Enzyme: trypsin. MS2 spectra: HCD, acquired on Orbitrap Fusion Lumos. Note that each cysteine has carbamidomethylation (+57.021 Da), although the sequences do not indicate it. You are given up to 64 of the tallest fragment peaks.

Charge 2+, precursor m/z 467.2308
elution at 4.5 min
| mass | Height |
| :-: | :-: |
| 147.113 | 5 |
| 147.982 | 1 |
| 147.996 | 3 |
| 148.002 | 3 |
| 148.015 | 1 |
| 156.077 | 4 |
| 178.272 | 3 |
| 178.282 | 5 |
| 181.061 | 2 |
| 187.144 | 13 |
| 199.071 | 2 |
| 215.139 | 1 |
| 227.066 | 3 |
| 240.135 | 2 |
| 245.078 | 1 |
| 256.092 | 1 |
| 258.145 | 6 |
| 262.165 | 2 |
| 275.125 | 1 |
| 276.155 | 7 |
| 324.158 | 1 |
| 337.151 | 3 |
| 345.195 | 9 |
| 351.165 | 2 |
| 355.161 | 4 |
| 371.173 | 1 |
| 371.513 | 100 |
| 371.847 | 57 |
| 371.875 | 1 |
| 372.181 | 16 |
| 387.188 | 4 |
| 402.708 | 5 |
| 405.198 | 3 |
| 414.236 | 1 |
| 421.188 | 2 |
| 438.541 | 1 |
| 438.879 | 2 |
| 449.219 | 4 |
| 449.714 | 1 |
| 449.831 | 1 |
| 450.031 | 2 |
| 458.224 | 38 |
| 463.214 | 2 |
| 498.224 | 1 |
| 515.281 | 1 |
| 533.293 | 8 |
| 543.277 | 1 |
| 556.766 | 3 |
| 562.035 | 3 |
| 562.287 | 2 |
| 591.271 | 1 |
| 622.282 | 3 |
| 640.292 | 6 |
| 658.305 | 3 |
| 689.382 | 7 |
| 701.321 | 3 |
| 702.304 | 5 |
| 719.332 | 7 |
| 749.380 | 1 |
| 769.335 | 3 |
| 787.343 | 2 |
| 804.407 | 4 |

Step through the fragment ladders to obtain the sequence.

The 2+ precursor at m/z 467.2308 corresponds to a neutral mass of 932.447 Da.

y ions in order from the C-terminus, measured from water plus a proton (19.018):
y1 147.113: +128.095 = K
y2 276.155: +129.042 = E
y3 405.198: +129.043 = E
y4 533.293: +128.095 = K
y(n) 689.382: +156.089 = a gap that could be R, or G + V
y(n) 804.407: +115.025 = D
MH+ exceeds the last y ion by 129.05, corresponding to E

b ladder from the N-terminus, baseline proton = 1.007:
b2 245.078: +244.071 = a gap that could be D + E, or M(+15.99) + P
b(n) 658.305: +413.227 = a gap that this step does not resolve
b(n) 787.343: +129.038 = E
How far from the last b ion to MH+ minus water? 128.10 = K

Putting the steps together: ED<gap 156.089>KEEK. This is not a full sequence.

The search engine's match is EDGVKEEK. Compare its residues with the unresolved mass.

156.089: GV, 156.090 by calculation
Peptide mass: 932.445 Da (calculated).

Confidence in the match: 0.99
Labelled peaks: 147.11 = y1 | 276.16 = y2 | 405.20 = y3 | 533.29 = y4 | 689.38 = y6 | 345.20 = y6^2 | 804.41 = y7 | 402.71 = y7^2 | 245.08 = b2 | 658.31 = b6 | 787.34 = b7 | 258.15 = y2-H2O | 387.19 = y3-H2O | 515.28 = y4-H2O | 227.07 = b2-H2O | 640.29 = b6-H2O | 769.34 = b7-H2O | 458.22 = parent-H2O^2 | 414.24 = int(GVKE)